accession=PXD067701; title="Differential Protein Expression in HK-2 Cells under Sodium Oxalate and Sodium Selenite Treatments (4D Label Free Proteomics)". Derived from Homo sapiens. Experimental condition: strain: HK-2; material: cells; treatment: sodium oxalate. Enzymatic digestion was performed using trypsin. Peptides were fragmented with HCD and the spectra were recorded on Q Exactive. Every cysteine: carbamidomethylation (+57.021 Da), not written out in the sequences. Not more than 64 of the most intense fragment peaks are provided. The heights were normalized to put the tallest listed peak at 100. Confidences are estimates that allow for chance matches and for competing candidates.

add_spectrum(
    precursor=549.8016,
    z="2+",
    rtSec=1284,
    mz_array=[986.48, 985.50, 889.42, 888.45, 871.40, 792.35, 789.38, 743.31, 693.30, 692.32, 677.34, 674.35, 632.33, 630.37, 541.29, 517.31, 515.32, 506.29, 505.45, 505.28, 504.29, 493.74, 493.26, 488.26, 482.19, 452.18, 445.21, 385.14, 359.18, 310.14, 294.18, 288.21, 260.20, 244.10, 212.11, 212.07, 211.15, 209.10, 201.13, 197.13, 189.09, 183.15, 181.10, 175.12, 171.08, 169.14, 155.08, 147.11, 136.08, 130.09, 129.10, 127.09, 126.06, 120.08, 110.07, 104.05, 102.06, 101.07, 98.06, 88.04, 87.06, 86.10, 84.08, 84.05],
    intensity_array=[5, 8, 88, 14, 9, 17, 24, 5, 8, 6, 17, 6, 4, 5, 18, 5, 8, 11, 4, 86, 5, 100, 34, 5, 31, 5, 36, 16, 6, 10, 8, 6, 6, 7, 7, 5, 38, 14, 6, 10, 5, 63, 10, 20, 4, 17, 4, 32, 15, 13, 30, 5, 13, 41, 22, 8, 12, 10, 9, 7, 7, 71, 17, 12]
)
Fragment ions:
175.12	y(1) +R
288.21	y(2) +L
674.35	y(5) +QEE
789.38	y(6) +D
888.45	y(7) +V
985.50	y(8) +P
493.26	y(8)^2
211.15	b(2) +IP
183.15	a(2)
541.29	precursor-NH3^2
84.05	imm(E-H2O)
86.10	imm(L/I)
88.04	imm(D)
101.07	imm(Q)
102.06	imm(E)
Interpretation: IPVDQEELR (prob. 0.99)
Chemical formula: C47H79N13O17 | Theoretical neutral mass: 1097.5717 Da | Mass error: +15.4 ppm | Backbone bonds with an ion: 6 of 8 | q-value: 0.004 | Precursor neutral mass: 1097.589 Da | Residues the ladder does not order: Q5-E7